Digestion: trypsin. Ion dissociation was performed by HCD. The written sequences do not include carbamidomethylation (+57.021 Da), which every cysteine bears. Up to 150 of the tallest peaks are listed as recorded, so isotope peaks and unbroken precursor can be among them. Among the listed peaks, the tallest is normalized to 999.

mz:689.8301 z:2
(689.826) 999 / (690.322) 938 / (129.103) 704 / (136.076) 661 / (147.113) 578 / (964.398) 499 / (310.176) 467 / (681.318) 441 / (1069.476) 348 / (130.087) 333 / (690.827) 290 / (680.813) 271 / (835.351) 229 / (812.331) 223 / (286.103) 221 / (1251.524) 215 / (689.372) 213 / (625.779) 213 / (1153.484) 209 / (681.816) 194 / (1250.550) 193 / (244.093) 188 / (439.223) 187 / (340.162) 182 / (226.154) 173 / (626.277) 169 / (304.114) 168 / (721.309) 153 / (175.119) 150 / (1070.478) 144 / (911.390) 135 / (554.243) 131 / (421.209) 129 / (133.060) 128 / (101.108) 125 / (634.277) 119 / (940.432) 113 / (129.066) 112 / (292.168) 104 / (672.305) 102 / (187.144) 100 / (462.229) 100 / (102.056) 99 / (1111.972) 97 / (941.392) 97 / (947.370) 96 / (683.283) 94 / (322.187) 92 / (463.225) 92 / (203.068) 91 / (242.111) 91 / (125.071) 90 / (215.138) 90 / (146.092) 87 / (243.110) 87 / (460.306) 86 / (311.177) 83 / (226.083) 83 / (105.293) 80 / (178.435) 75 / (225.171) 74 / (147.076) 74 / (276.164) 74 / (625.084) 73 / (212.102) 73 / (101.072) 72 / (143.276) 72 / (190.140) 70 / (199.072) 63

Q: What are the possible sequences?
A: KPNQVEEDEYK (almost certain, 99%)

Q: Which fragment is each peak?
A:
- imm Q, 101.07
- a1+, 101.11
- imm E, 102.06
- y1-H2O+, 129.10
- y1-NH3+, 130.09
- imm Y, 136.08
- y1+, 147.11
- internal-PN, 212.10
- b2+, 226.15
- internal-NQ, 243.11
- y2+, 310.18
- y2+ isotope, 311.18
- b3-H2O+, 322.19
- internal-PNQ, 340.16
- y3-H2O+, 421.21
- y3+, 439.22
- y4+, 554.24
- y10++, 625.78
- y10++ isotope, 626.28
- p-H2O++, 680.81
- p-NH3++, 681.32
- p-NH3++ isotope, 681.82
- y5+, 683.28
- p++, 689.83
- p++ isotope, 690.32
- p++ 2nd isotope, 690.83
- y6+, 812.33
- y7+, 911.39
- b8+, 940.43
- b9+, 1069.48
- b9+ isotope, 1070.48
- y9+, 1153.48
- y10+, 1250.55
Another precursor seems to contribute: SDTIENSGDGETR [z=2] - y1+ 175.12, y2+ 276.16, b3+ 304.11, y4+ 462.23, y6+ 634.28, y7+ 721.31, y8+ 835.35, y9+ 964.40